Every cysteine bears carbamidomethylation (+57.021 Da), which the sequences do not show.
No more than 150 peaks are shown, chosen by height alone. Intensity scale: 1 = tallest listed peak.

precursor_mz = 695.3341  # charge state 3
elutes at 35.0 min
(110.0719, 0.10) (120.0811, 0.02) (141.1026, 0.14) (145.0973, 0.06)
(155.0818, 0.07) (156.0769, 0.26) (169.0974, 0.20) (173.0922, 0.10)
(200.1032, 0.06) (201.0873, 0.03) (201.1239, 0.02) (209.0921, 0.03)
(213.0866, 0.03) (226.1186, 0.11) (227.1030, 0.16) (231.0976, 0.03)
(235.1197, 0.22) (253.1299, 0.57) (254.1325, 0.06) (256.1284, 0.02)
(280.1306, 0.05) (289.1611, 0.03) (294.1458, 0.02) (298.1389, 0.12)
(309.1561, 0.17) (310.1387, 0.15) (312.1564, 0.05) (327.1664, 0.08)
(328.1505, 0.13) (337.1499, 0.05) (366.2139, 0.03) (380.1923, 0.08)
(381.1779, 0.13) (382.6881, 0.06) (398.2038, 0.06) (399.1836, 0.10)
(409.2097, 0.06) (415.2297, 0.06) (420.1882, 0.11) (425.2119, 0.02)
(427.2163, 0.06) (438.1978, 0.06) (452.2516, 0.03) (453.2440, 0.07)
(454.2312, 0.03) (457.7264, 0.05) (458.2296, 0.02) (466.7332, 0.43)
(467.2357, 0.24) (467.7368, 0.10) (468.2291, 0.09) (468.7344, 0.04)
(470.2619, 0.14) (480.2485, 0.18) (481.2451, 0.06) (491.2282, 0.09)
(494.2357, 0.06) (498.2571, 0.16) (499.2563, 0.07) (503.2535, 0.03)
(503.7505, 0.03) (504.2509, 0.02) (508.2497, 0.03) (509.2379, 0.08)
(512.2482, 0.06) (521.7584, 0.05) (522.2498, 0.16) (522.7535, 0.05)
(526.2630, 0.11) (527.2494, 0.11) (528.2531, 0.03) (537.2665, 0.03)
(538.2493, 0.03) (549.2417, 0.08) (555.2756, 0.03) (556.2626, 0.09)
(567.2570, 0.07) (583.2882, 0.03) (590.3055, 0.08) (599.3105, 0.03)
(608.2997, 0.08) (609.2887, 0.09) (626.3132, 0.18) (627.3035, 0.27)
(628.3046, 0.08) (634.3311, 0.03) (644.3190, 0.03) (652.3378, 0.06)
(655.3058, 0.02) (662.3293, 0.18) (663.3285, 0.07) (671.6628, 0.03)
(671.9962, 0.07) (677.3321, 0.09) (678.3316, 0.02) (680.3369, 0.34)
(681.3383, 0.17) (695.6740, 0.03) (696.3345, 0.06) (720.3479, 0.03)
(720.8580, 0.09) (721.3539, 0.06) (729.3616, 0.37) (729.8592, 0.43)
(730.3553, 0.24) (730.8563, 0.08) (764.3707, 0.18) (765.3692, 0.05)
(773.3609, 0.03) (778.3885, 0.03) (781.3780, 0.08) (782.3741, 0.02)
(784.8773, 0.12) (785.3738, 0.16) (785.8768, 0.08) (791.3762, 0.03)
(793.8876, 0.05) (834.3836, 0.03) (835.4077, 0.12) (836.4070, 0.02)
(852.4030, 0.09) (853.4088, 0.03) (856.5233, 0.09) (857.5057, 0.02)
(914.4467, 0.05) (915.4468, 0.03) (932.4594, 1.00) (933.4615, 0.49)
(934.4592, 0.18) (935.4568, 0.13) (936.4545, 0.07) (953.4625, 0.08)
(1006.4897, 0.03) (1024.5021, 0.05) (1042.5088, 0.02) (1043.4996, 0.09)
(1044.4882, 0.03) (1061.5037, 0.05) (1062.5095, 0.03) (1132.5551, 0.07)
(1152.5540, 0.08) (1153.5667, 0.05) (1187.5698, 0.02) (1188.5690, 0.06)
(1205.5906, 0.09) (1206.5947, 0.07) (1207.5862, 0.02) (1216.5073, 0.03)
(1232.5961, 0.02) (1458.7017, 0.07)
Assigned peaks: y1 = 156.0769 | y2 = 253.1299 | y3 = 366.2139 | y4 = 453.2440 | y5 = 590.3055 | y6 = 677.3321 | y7 = 764.3707 | y7++ = 382.6881 | y8 = 835.4077 | y9 = 932.4594 | y9++ = 466.7332 | y10 = 1061.5037 | y15 = 1458.7017 | y15++ = 729.8592 | y16++ = 793.8876 | y20+++ = 671.6628 | b2 = 169.0974 | b3 = 298.1389 | b4 = 399.1836 | b5 = 498.2571 | b6 = 626.3132 | b12 = 1152.5540 | y2-H2O = 235.1197 | y9-H2O = 914.4467 | y9-H2O++ = 457.7264 | y10-H2O = 1043.4996 | y10-H2O++ = 522.2498 | y16-H2O++ = 784.8773 | y16-NH3++ = 785.3738 | b3-H2O = 280.1306 | b4-H2O = 381.1779 | b5-H2O = 480.2485 | b6-H2O = 608.2997 | b6-NH3 = 609.2887 | b11-NH3 = 1006.4897 | a2 = 141.1026 | a5 = 470.2619 | prec++ = 1042.5088 | AT-CO internal = 145.0973 | PG internal = 155.0818 | AT internal = 173.0922 | AQ[Deamidated] internal = 201.0873 | TV internal = 201.1239 | PE-H2O internal = 209.0921 | ET-H2O internal = 213.0866 | QP internal = 226.1186 | PE internal = 227.1030 | ET internal = 231.0976 | PAS internal = 256.1284 | PET-H2O internal = 310.1387 | PGAT internal = 327.1664 | PET internal = 328.1505 | PGATA internal = 398.2038 | SHSL internal = 425.2119 | PETV internal = 427.2163 | PGATAQ[Deamidated] internal = 527.2494 | PETVQ internal = 555.2756 | PASSHS internal = 567.2570 | imm H = 110.0719 | y2 isotope = 254.1325 | y9-H2O++ isotope = 458.2296 | y9++ isotope = 467.2357 | y9++ 2nd isotope = 467.7368 | b5 isotope = 499.2563 | y10-H2O++ isotope = 522.7535 | PGATAQ[Deamidated] internal isotope = 528.2531 | y6 isotope = 678.3316 | y15++ isotope = 730.3553 | y15++ 2nd isotope = 730.8563 | y7 isotope = 765.3692 | y16-NH3++ isotope = 785.8768 | y8 isotope = 836.4070 | y9-H2O isotope = 915.4468 | y9 isotope = 933.4615 | y9 2nd isotope = 934.4592 | y9 3rd isotope = 935.4568 | y10 isotope = 1062.5095 | b12 isotope = 1153.5667
Ranked matches:
1. APETVQPGATAQ[Deamidated]PASSHSLPH | probable
Elemental formula: C89H138N26O32
Calculated monoisotopic mass: 2082.9970 Da
Matched intensity: 66%
Bond coverage: 16 of 20
Observed mass: 2082.980 Da
Residues whose order the peaks leave open: P7-A11

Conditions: Organism: Homo sapiens. Fragmented using HCD.